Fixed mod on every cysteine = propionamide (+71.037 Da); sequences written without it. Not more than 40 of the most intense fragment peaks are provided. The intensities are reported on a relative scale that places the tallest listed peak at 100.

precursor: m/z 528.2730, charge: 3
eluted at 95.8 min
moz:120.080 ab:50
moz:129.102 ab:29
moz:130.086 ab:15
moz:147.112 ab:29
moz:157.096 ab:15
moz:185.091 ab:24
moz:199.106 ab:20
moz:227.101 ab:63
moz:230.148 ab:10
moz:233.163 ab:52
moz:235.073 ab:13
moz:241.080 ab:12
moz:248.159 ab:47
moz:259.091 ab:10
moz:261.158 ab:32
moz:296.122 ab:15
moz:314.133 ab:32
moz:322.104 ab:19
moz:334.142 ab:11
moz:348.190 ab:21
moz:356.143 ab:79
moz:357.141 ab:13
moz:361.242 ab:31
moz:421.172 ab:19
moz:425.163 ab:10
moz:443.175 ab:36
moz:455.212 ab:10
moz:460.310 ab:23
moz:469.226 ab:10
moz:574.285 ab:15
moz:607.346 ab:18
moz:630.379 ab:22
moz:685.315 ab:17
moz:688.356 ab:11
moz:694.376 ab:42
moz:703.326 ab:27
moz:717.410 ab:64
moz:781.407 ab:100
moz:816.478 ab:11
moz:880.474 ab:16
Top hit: IFSPEEVSSM(ox)VLTK [0.99]
Monoisotopic mass: 1581.7960 Da; Cleavages seen: 11 of 13; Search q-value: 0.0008; From protein: Heat shock 70 kDa protein cognate 4 (A0A8R2A6W2); Location: 114-127; Observed mass: 1581.797 Da
What each peak is:
* 781.407 = y7
* 356.143 = PEE internal
* 717.410 = y7-CH4SO
* 227.101 = PE internal
* 233.163 = a2
* 120.080 = immonium F
* 248.159 = y2
* 694.376 = y6
* 443.175 = SPEE internal
* 314.133 = SPE internal
* 261.158 = b2
* 361.242 = y3
* 129.102 = y1-H2O
* 147.112 = y1
* 703.326 = b6
* 185.091 = SP internal
* 460.310 = y4
* 630.379 = y6-CH4SO
* 348.190 = b3
* 199.106 = PE-CO internal
* 322.104 = SSM(ox) internal
* 421.172 = VSSM(ox) internal
* 607.346 = y5
* 685.315 = b6-H2O
* 880.474 = y8
* 157.096 = SP-CO internal
* 296.122 = SPE-H2O internal
* 574.285 = b5
* 130.086 = y1-NH3
* 235.073 = SM(ox) internal
* 241.080 = EE-H2O internal
* 334.142 = SM(ox)V internal
* 816.478 = y8-CH4SO
* 259.091 = EE internal
* 455.212 = PEEV internal
* 230.148 = y2-H2O

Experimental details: Biological source: Acyrthosiphon pisum. Sample details: strain: LL01; material: hemolymph; extract: hemolymph supernatant, 2D gel spot, trypsin digest; fraction: 2D gel spot 7. Cleavage enzyme: trypsin. The experiment used Q Exactive as its mass spectrometer.